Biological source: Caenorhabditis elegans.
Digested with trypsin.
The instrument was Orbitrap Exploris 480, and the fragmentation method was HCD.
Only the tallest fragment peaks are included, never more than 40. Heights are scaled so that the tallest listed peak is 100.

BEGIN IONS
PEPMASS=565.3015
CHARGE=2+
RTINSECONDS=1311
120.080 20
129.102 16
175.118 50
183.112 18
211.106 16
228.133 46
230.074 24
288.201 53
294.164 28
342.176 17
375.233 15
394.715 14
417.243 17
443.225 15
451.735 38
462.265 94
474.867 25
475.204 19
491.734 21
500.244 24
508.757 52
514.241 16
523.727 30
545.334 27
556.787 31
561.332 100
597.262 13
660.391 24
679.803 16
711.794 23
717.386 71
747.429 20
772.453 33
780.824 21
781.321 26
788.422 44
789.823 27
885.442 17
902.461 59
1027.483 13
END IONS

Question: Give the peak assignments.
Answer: y1 175.118, y2 288.201, y3 417.243, y4 545.334, y6 717.386, y7 788.422, y7^2 394.715, y8 902.461, y8^2 451.735, y9^2 508.757, b2 228.133, b3 342.176, y8-17 885.442, y8-17^2 443.225, y9-17^2 500.244, b2-17 211.106, precursor-17^2 556.787

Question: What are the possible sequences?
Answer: LNNAGDKEIR
Assignment confidence: confident
Not ruled out: none

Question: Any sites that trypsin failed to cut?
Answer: n = 1; after K7.

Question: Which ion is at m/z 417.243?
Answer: That peak, m/z 417.243, is y3: the last 3 residues (EIR), charge 1+.

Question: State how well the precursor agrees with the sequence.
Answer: Theoretical m/z = 565.3016, thus error = -0.3 ppm.